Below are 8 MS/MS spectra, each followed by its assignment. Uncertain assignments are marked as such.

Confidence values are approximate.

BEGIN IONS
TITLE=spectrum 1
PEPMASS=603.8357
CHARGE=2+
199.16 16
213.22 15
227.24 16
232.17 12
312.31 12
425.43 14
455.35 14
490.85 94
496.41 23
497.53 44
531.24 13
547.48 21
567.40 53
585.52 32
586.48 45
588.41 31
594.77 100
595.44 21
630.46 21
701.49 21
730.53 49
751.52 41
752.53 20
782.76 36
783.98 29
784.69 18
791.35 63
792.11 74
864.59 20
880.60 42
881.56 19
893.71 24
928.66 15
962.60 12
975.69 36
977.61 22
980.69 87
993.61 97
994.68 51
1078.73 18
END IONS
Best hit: LISYYAALHR (99%)
Molecular formula: C57H87N15O14
Calculated mass: 1205.6557 Da
Mass error: +1.0 ppm
Bond coverage: 8 of 9
Source protein: Glutamine--fructose-6-phosphate aminotransferase [isomerizing] (glmS, P64227)
Residues: 575-584
Neutral mass: 1205.657 Da
Order taken from the database: H9-R10
Fragment ions:
312.31,y2
425.43,y3
496.41,y4
567.40,y5
730.53,y6
893.71,y7
980.69,y8
490.85,y8++
547.48,y9++
227.24,b2
782.76,b7
962.60,y8-H2O
199.16,a2
594.77,precursor-H2O++

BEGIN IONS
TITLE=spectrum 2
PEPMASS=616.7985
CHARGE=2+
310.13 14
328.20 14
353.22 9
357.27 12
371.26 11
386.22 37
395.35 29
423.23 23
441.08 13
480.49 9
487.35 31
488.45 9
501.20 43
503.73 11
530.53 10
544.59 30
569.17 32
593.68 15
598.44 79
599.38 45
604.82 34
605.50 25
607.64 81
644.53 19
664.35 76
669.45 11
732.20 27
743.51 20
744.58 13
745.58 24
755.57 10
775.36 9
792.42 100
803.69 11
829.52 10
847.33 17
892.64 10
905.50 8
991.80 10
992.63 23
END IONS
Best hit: [Delta:H(2)C(2)]-VDSIQYDPNR (85%)
Calculated mass: 1231.5833 Da
Mass error: -0.7 ppm
Bond coverage: 6 of 9
Source protein: Large ribosomal subunit protein uL2 (rplB, A6QJ89)
Residues: 78-87
Neutral mass: 1231.582 Da
Order taken from the database: V1-D2, P8-R10
Fragment ions:
386.22,y3
501.20,y4
664.35,y5
792.42,y6
905.50,y7
992.63,y8
328.20,b3
441.08,b4
569.17,b5
732.20,b6
847.33,b7
775.36,y6-NH3
310.13,b3-H2O
423.23,b4-H2O
607.64,precursor-H2O++

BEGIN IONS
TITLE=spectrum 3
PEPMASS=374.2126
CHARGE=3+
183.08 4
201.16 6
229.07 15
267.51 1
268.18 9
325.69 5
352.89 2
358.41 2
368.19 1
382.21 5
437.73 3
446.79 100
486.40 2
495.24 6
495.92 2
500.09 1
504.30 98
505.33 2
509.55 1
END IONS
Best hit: LDELDALR[Label:13C(6)15N(4)]R[Label:13C(6)15N(4)] (99%)
Molecular formula: C34[13C]12H81N7[15N]8O16
Calculated mass: 1119.6151 Da
Mass error: +0.8 ppm
Bond coverage: 5 of 8
Source protein: 5-methyltetrahydropteroyltriglutamate--homocysteine methyltransferase (metE, A6QE38)
Residues: 348-356
Neutral mass: 1119.616 Da
Order taken from the database: A6-R9
Fragment ions:
268.18,y4++
325.69,y5++
382.21,y6++
446.79,y7++
504.30,y8++
229.07,b2
437.73,y7-H2O++
495.24,y8-H2O++
201.16,a2

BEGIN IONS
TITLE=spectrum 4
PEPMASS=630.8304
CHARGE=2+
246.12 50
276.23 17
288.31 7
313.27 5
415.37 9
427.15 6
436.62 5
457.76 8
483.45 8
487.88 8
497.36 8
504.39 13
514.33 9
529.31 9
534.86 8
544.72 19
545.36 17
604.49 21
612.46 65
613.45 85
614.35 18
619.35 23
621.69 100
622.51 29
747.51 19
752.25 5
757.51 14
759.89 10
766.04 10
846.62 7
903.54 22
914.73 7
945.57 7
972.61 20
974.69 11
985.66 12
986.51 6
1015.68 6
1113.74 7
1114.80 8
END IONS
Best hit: ATNAGVKDVETR (99%)
Molecular formula: C51H89N17O20
Calculated mass: 1259.6470 Da
Mass error: -0.6 ppm
Bond coverage: 7 of 11
Source protein: Putative universal stress protein SAV1710 (SAV1710, Q99TF3)
Residues: 75-86
Neutral mass: 1259.646 Da
Order taken from the database: A1-N3, V9-E10, T11-R12
Fragment ions:
276.23,y2
504.39,y4
619.35,y5
747.51,y6
846.62,y7
903.54,y8
974.69,y9
487.88,y9++
415.37,b5
514.33,b6
757.51,b8
985.66,b10
497.36,b6-NH3
621.69,precursor-H2O++
986.51,b10 13C

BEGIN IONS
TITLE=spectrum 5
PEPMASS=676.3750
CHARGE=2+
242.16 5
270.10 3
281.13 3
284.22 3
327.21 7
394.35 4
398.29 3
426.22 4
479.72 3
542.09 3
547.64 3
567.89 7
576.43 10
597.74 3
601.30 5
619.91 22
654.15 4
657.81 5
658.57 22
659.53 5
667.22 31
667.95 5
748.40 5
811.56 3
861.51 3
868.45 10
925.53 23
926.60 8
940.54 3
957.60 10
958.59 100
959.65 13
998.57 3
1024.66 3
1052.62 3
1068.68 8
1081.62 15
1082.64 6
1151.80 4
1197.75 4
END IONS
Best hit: ISGK[Label:13C(6)15N(2)]PLFTSEEK[Label:13C(6)15N(2)] (99%)
Molecular formula: C48[13C]12H98N10[15N]4O20
Calculated mass: 1350.7366 Da
Mass error: -0.8 ppm
Bond coverage: 8 of 11
Source protein: Peptide methionine sulfoxide reductase MsrB (msrB, A6QGX4)
Residues: 43-54
Neutral mass: 1350.735 Da
Order taken from the database: G3-K4, T8-E10
Fragment ions:
284.22,y2
601.30,y5
748.40,y6
861.51,y7
958.59,y8
1151.80,y10
576.43,y10++
619.91,y11++
394.35,b4
1068.68,b10
1197.75,b11
940.54,y8-H2O
667.22,precursor-H2O++
959.65,y8 13C

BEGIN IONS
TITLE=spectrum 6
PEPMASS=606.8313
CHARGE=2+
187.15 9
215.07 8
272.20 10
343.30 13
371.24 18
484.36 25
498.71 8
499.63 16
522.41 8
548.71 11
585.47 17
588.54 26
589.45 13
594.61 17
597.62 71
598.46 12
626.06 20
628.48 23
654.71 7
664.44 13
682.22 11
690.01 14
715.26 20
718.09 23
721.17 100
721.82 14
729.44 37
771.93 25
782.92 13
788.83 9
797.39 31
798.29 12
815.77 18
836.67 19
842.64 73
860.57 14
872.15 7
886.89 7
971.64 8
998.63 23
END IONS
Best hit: DVGVITGSEISK[Label:13C(6)15N(2)] (99%)
Molecular formula: C45[13C]6H89N11[15N]2O20
Calculated mass: 1211.6489 Da
Mass error: -0.7 ppm
Bond coverage: 6 of 11
Source protein: Glutamate synthase, large subunit (gltB, A0A0H3KEH4)
Residues: 1238-1249
Neutral mass: 1211.648 Da
Order taken from the database: D1-V2, G7-I10, S11-K12
Fragment ions:
628.48,y6
729.44,y7
842.64,y8
998.63,y10
215.07,b2
272.20,b3
371.24,b4
585.47,b6
971.64,b10
187.15,a2
343.30,a4
484.36,y4 or b5
597.62,precursor-H2O++

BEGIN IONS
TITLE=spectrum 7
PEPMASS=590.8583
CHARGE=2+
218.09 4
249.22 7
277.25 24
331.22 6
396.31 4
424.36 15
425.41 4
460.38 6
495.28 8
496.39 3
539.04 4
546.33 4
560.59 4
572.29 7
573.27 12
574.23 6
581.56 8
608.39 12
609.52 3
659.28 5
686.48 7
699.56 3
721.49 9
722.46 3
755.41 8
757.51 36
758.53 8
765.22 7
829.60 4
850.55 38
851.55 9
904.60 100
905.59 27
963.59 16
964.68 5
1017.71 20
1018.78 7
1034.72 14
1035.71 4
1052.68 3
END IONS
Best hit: [Delta:H(2)C(2)]-HLFALLELAK (85%)
Calculated mass: 1179.7016 Da
Mass error: +0.4 ppm
Bond coverage: 9 of 9
Source protein: 2,3-bisphosphoglycerate-independent phosphoglycerate mutase (gpmI, P64269)
Residues: 128-137
Neutral mass: 1179.702 Da
Order taken from the database: none
Fragment ions:
218.09,y2
331.22,y3
460.38,y4
573.27,y5
686.48,y6
757.51,y7
904.60,y8
1017.71,y9
277.25,b2
424.36,b3
495.28,b4
608.39,b5
721.49,b6
850.55,b7
963.59,b8
1034.72,b9
249.22,a2
396.31,a3
425.41,b3 13C
496.39,b4 13C
609.52,b5 13C
722.46,b6 13C
758.53,y7 13C
851.55,b7 13C
905.59,y8 13C
964.68,b8 13C
1018.78,y9 13C
1035.71,b9 13C

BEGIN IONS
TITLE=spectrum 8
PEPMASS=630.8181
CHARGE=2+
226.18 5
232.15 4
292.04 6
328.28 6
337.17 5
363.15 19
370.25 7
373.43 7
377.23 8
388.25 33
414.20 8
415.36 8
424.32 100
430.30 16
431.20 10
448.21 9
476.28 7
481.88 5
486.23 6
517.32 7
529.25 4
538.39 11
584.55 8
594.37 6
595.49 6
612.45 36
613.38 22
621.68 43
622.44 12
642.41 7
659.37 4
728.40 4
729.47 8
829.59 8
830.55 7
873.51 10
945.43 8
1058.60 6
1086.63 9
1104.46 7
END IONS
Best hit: [Carbamidomethyl]-GALDTSGVDGRR (70%)
Neutral mass: 1259.622 Da
Fragment ions:
388.25,y3
424.32,y8++
481.88,y9++
538.39,y10++
414.20,b4
873.51,b9
1086.63,b11
370.25,y3-H2O
486.23,y4-NH3
728.40,y7-H2O
729.47,y7-NH3
829.59,y8-H2O
945.43,y9-NH3
621.68,precursor-H2O++

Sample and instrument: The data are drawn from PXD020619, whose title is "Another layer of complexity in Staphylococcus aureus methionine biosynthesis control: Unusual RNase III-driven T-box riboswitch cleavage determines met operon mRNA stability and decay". The biological source of the sample is Staphylococcus aureus subsp. aureus str. Newman. Enzymatic digestion was performed using trypsin. Fragment m/z values are accurate only to about 0.5.